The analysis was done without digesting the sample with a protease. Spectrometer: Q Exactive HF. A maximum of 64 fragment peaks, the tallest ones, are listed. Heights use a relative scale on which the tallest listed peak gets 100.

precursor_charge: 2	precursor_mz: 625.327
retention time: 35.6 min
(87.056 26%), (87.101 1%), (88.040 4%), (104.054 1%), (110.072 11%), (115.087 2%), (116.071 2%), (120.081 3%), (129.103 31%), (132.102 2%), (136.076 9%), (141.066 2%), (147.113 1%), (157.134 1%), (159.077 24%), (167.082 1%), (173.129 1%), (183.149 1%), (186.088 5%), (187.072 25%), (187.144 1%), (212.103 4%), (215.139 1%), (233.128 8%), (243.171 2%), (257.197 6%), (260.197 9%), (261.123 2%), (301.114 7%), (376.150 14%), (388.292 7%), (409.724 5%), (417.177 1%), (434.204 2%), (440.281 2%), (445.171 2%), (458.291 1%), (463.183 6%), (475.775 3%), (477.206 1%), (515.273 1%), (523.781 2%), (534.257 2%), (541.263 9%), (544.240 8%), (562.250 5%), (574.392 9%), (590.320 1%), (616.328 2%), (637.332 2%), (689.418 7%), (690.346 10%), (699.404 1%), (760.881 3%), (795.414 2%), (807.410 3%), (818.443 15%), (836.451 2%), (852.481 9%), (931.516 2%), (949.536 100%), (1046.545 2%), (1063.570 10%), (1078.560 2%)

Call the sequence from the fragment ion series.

The precursor's neutral mass is 1248.639 Da, given m/z 625.327 and charge 2+.

y ions in order from the C-terminus, measured from water plus a proton (19.018):
y1 132.102: +113.084 = L/I
y2 260.197: +128.095 = K
y3 388.292: +128.095 = K
y5 574.392: +186.100 = a mass that would fit S + V
y6 689.418: +115.026 = D
y7 852.481: +163.063 = Y
y8 949.536: +97.055 = P
y9 1063.570: +114.034 = N
Last y -> MH+ (whole peptide): 186.08 = a mass that would fit W, or A + D, or E + G

b ladder, starting at 1.007 for a proton, read from the N-terminus:
b(n) 187.072: +186.065 = a mass that would fit W, or A + D, or E + G
b(n) 301.114: +114.042 = N

What the steps support is [186.065]NPYD[186.100]KKL; they leave the rest open. Each L may be isoleucine.

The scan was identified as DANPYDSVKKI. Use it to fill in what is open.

186.065 Da is DA, whose residues add up to 186.064.
186.100 Da is SV, whose residues add up to 186.100.
Its calculated mass is 1248.635 Da, and the precursor gives 1248.639.

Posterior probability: 0.99
Peaks accounted for:
- 132.102: y1
- 260.197: y2
- 388.292: y3
- 574.392: y5
- 689.418: y6
- 852.481: y7
- 949.536: y8
- 1063.570: y9
- 187.072: b2
- 301.114: b3
- 243.171: y2-NH3
- 931.516: y8-H2O
- 1046.545: y9-NH3
- 523.781: y9-NH3++
- 88.040: a1
- 159.077: a2
- 186.088: int AN
- 212.103: int NP
- 233.128: int PY-CO
- 257.197: int KK
- 261.123: int PY
- 376.150: int PYD
- 463.183: int PYDS
- 562.250: int PYDSV
- 690.346: int PYDSVK
- 87.056: imm N
- 136.076: imm Y